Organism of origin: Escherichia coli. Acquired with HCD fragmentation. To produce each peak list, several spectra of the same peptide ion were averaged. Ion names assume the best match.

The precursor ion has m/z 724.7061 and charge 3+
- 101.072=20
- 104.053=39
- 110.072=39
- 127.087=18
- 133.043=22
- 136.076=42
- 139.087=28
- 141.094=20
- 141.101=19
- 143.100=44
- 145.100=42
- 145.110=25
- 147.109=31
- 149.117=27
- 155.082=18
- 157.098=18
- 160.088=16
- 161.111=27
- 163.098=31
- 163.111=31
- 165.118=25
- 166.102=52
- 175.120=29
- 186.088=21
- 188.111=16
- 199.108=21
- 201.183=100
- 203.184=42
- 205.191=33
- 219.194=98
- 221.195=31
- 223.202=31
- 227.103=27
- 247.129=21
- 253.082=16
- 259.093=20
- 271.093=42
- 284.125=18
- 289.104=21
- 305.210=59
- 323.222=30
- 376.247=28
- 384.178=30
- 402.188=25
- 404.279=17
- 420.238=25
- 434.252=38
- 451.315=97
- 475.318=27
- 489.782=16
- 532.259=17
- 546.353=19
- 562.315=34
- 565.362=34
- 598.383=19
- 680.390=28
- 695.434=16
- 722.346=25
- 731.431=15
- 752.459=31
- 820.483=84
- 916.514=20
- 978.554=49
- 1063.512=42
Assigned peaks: y1 +K(+304.21) 451.32; y2 +F 598.38; y3 +P 695.43; y4 +G 752.46; y6 +PE 978.55; y6^2+ 489.78; b1 +(+304.21)-E 434.25; b2 +Q 562.32; b3 +C(+57.02) 722.35; b6 +LNN 1063.51; immonium Q 101.07; immonium M 104.05; immonium C(cam) 133.04; cleaved tag 305.21
Candidate: (+304.21)-EQC(+57.02)LNNMPEGPFK(+304.21)
Confidence: 99%
Elemental formula: C80[13C]14H150N24[15N]2O28S2
Theoretical neutral mass: 2171.0965 Da
Backbone bonds with an ion: 9 of 12
From protein: NADH-quinone oxidoreductase subunit C/D (nuoC, P33599)
Position in protein: 478-490
Organism: Escherichia coli
Stretches of unproven order: L4-N6, P8-E9